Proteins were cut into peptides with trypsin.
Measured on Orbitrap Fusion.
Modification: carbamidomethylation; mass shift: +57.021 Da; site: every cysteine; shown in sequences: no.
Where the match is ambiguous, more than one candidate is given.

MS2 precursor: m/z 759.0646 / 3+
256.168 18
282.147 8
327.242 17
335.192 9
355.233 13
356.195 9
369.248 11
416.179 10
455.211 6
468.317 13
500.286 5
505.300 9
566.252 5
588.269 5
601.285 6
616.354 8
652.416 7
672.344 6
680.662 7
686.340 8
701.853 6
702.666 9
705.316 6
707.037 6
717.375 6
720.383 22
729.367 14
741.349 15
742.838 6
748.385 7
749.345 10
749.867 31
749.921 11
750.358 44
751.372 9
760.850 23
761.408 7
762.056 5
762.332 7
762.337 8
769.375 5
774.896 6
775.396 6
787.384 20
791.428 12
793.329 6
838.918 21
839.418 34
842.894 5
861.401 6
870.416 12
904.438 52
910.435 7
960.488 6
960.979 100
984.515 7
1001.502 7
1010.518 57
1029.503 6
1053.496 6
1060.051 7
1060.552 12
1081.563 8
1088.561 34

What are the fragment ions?
- 335.19: y3 +STK
- 505.30: y5 +GI
- 720.38: y7 +SQ
- 791.43: y8 +A
- 838.92: y16(2+)
- 904.44: y17(2+) +M
- 960.98: y18(2+) +L
- 1010.52: y19(2+) +V
- 1060.05: y20(2+) +V
- 707.04: y20(3+)
- 1088.56: y21(2+) +G
- 256.17: b3 +VGV
- 355.23: b4 +V
- 468.32: b5 +L
- 686.34: b13(2+)
- 1001.50: y19-H2O(2+)
- 369.25: int GVVL
- 839.42: y16(2+) 13C
- 1060.55: y20(2+) 13C

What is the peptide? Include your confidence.
VGVVLMEDGLKDDLASQGISTK (prob. 99%)